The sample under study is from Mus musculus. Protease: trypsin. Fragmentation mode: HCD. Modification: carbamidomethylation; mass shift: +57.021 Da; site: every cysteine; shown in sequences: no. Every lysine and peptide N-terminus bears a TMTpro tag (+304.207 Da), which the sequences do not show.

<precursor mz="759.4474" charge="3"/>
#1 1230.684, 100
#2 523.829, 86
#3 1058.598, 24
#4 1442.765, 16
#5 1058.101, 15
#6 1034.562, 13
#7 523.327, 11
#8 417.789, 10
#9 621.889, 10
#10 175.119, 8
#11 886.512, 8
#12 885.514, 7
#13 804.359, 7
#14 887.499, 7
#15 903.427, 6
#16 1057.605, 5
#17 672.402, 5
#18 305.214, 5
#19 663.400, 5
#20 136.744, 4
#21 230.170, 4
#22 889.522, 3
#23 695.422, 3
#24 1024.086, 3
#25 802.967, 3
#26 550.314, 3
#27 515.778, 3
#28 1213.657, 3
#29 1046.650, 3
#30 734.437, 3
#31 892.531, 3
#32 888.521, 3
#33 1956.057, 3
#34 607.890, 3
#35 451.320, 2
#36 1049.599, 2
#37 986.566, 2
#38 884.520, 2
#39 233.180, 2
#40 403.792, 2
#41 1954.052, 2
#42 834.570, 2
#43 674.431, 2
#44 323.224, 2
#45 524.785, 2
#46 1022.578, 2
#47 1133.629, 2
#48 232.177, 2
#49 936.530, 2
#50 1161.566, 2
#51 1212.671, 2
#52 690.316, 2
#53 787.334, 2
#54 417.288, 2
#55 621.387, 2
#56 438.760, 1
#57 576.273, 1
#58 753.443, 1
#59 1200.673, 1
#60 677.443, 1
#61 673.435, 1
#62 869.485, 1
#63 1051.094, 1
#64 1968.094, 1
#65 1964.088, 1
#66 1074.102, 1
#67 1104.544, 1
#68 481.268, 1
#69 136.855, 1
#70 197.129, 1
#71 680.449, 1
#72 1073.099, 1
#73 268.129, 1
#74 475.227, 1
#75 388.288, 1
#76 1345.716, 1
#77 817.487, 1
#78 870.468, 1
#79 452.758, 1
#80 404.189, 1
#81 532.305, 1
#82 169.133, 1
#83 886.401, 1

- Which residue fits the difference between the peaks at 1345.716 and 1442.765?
  Spacing 97.049 -> proline (P), residue mass 97.053.

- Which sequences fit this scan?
  PKPDPVFQSPSTVLR (0.99)

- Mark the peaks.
  175.119 y1, 672.402 y6, 887.499 y8, 1034.562 y9, 1133.629 y10, 1230.684 y11, 1345.716 y12, 1442.765 y13, 834.570 b2, 417.789 b2^2, 1046.650 b4, 523.829 b4^2, 621.889 b6^2, 695.422 b7^2, 802.967 b9^2, 869.485 y8-H2O, 870.468 y8-NH3, 1212.671 y11-H2O, 1213.657 y11-NH3, 936.530 b12-H2O^2, 753.443 precursor-H2O^3, 169.133 PV-CO internal, 197.129 PV internal, 305.214 tag ion

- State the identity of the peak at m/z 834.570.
  That peak, m/z 834.570, is b2: the first 2 residues (PK), charge 1+.